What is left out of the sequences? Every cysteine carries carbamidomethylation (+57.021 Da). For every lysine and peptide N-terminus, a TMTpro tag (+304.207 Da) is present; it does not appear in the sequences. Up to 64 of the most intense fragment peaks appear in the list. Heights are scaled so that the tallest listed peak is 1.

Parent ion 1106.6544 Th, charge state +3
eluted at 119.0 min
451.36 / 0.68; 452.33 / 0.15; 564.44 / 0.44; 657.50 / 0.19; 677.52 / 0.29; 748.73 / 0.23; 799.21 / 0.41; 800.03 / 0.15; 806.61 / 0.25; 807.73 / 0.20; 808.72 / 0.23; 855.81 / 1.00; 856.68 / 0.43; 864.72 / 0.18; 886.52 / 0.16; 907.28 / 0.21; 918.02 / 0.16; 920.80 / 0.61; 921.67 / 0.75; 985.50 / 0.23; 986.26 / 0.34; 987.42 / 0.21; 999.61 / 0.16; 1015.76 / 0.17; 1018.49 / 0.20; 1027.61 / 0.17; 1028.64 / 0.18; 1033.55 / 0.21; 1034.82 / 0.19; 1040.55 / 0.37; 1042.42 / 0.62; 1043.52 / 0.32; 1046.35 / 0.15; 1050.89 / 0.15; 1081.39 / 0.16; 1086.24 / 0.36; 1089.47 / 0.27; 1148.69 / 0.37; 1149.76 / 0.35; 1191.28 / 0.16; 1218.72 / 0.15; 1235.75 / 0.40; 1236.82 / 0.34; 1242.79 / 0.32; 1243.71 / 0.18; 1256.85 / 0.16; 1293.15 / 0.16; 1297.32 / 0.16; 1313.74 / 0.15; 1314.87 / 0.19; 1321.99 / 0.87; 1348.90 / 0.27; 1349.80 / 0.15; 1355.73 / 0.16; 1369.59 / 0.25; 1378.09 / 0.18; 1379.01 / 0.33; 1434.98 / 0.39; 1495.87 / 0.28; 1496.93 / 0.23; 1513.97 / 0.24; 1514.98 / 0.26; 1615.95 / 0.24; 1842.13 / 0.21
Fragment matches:
855.81 b13-H2O 2+
451.36 y1
1042.42 b16 2+
920.80 y5 or b14 2+
564.44 y2
799.21 b12-H2O 2+
1235.75 y8
1148.69 y7
1236.82 y8 isotope
1242.79 b8
677.52 y3
1495.87 b11-H2O
1348.90 y9
1514.98 b11 isotope
806.61 y4
1513.97 b11
985.50 b15 2+
657.50 b3-NH3 or b9 2+
1378.09 b22 2+ or y22-H2O 2+
864.72 b13 2+
1243.71 b8 isotope
1015.76 y6-H2O
886.52 b5
1256.85 b20 2+
1349.80 y9 isotope
1313.74 b9
452.33 y1 isotope
1218.72 y8-NH3
Proposed peptide: IQQLVQDIASLTLLEISDLNELLK
Certainty: 99%
Lower-ranked matches: nothing close
PTMs: only the fixed ones
Molecular formula: C137[13C]14H259N31[15N]4O46
Precursor mass error: +1.8 ppm
Matched intensity: 48%
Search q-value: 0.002
From protein: Large ribosomal subunit protein bL12m (MRPL12, P52815)
Residues: 64-87
Measured neutral mass: 3316.941 Da
Stretches of unproven order: I1-V5, Q6-I8, S10-L11, T12-L13, L14-E15, D18-N20

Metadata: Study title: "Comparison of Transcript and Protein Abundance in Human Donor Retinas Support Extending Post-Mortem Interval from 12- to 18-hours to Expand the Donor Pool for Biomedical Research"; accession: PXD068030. Organism(s): Homo sapiens. Proteins were proteolysed with trypsin. Fragmentation by CID; spectra measured on Orbitrap Eclipse. Low-resolution MS/MS; allow 0.5 m/z on fragment masses.